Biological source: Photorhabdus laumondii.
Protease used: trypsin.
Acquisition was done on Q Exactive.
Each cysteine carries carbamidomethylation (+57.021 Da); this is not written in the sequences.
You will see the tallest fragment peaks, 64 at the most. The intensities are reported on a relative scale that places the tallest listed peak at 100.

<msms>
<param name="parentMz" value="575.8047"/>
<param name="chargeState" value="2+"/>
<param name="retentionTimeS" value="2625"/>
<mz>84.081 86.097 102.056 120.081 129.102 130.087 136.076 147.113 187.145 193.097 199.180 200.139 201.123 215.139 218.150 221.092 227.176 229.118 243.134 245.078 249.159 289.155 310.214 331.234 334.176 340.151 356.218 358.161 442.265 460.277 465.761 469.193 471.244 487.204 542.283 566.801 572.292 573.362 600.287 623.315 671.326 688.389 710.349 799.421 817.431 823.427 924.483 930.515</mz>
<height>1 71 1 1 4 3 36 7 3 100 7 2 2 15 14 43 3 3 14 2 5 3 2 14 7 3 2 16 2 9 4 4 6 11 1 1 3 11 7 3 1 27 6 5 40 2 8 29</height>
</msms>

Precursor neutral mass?
With 1.00728 as the proton mass, (m/z − 1.00728) × 2 = 1149.595 Da.

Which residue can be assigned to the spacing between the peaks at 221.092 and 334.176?
Difference 113.084, in line with leucine or isoleucine (L/I) (residue mass 113.084).

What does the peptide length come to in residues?
It contains 10 residues.

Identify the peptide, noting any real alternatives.
1) GYLEDIEIAK 99%

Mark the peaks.
y1 147.113, y2 218.150, y3 331.234, y4 460.277, y5 573.362, y6 688.389, y7 817.431, y8 930.515, y8^2+ 465.761, b2 221.092, b3 334.176, y1-18 129.102, y1-17 130.087, y2-18 200.139, y2-17 201.123, y4-18 442.265, y7-18 799.421, a2 193.097, precursor-18^2+ 566.801, LE-28 internal 215.139, DI internal 229.118, LE internal 243.134, ED internal 245.078, LED-18 internal 340.151, IEI internal 356.218, LED internal 358.161, LEDI internal 471.244, EDIE internal 487.204, immonium K-17 84.081, immonium L/I 86.097, immonium E 102.056, immonium Y 136.076

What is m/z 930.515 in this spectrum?
The ion at m/z 930.515 is y8, corresponding to the last 8 residues (LEDIEIAK), charge 1+.